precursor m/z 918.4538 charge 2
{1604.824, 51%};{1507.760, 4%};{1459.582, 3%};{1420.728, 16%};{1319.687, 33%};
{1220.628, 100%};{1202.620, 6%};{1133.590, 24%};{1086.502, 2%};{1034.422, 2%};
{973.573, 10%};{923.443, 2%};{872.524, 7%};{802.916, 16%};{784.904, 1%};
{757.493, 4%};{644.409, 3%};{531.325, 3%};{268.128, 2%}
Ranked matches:
- AC(+57.02)PSTVSC(+57.02)TDILTLAAR 99%
Mods: carbamidomethylation on C2 and carbamidomethylation on C8; Elemental formula: C75H130N22O27S2; Theoretical neutral mass: 1834.8917 Da; Error: +0.7 ppm; Intensity explained: 96%; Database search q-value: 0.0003
Fragment assignments:
{1604.824, 51%} <y15>;{1507.760, 4%} <y14>;{1459.582, 3%} <?>;{1420.728, 16%} <y13>;{1319.687, 33%} <y12>;
{1220.628, 100%} <y11>;{1202.620, 6%} <y11-H2O>;{1133.590, 24%} <y10>;{1086.502, 2%} <?>;{1034.422, 2%} <?>;
{973.573, 10%} <y9>;{923.443, 2%} <?>;{872.524, 7%} <y8>;{802.916, 16%} <y15²⁺>;{784.904, 1%} <?>;
{757.493, 4%} <y7>;{644.409, 3%} <y6>;{531.325, 3%} <y5>;{268.128, 2%} <?>

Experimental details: The peptides result from digestion with trypsin. MS/MS acquired on Q Exactive.